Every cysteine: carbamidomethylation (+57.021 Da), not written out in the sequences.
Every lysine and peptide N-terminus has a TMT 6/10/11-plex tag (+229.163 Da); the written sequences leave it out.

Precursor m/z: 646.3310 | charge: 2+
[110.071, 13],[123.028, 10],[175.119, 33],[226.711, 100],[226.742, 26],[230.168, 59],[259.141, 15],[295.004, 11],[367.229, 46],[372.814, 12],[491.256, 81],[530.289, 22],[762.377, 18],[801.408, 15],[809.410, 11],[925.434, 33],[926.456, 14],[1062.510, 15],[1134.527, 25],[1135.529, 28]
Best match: HYVGDGGTTR
Confidence: 90%
Other candidates: -
Chemical formula: C52[13C]4H87N16[15N]O18
Calculated mass: 1290.6520 Da
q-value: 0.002
Measured neutral mass: 1290.647 Da
Order not fixed by the main ion series: V3-D5, G6-T9
Assignments: 491.26 -> y5; 230.17 -> tag ion; 367.23 -> b1; 925.43 -> y9; 175.12 -> y1; 530.29 -> b2; 762.38 -> y8; 801.41 -> b5; 259.14 -> y2-NH3; 110.07 -> H immonium

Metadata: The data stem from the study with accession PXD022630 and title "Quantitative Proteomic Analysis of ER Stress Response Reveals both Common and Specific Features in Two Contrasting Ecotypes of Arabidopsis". Sample organism: Arabidopsis thaliana. Experimental condition: material: whole seedlings. Proteolysis was carried out with trypsin. Instrument and fragmentation method: Q Exactive, HCD.